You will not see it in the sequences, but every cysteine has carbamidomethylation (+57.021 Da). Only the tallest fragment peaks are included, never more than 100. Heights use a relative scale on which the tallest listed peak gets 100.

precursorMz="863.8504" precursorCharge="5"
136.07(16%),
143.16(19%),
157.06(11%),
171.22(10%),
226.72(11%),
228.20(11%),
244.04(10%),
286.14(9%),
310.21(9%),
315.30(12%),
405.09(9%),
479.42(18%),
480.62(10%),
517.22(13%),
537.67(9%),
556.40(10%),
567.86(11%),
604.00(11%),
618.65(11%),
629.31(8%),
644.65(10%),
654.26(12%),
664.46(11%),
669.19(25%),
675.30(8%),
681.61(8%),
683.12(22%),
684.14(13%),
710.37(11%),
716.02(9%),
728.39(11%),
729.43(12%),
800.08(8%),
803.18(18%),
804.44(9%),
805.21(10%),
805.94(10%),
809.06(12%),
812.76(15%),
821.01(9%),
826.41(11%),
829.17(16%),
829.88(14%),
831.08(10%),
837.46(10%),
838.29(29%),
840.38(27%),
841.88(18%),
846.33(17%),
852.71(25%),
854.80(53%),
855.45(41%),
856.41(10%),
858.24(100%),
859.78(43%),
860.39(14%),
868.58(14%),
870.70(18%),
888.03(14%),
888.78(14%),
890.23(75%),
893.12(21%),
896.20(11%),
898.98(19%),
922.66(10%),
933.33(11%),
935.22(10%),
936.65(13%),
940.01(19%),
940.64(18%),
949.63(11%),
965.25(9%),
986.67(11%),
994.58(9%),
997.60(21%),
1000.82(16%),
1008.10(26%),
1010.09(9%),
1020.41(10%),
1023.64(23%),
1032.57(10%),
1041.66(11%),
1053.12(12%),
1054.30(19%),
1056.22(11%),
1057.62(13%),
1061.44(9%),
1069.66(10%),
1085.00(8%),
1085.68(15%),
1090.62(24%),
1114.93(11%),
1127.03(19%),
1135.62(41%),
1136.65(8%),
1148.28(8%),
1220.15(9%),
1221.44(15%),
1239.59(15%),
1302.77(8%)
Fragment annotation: 136.07 imm(Y) | 710.37 b_6-NH3 or y_7-H2O | 728.39 y_7 | 804.44 b_14(2+) | 840.38 b_7 | 854.80 y_15(2+) | 860.39 precursor-H2O(5+) | 890.23 y_16(2+) | 1023.64 y_19(2+) | 1135.62 b_20(2+)
Ranking: {"STVWRPLTPNDKLVVYGIDDPAVAGIACWYTQPEKGGIK": 0.90}
Monoisotopic mass: 4314.2147 Da; Intensity explained: 17%; Backbone bonds with an ion: 6 of 38; Neutral mass: 4314.216 Da; Order not shown by the fragments: S1-L7, T8-V14, V15-D20, P21-V23, G25-Q32, P33-K39

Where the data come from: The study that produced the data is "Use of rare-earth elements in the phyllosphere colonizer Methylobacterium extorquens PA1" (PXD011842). Sample species: Methylorubrum extorquens PA1. Sample conditions: strain: PA1; material: bacterial cells; setting: in planta (Arabidopsis thaliana phyllosphere). Proteins were cut into peptides with trypsin. Instrument used: Orbitrap Fusion. Fragmentation used: HCD. Fragment tolerance: 0.5 m/z.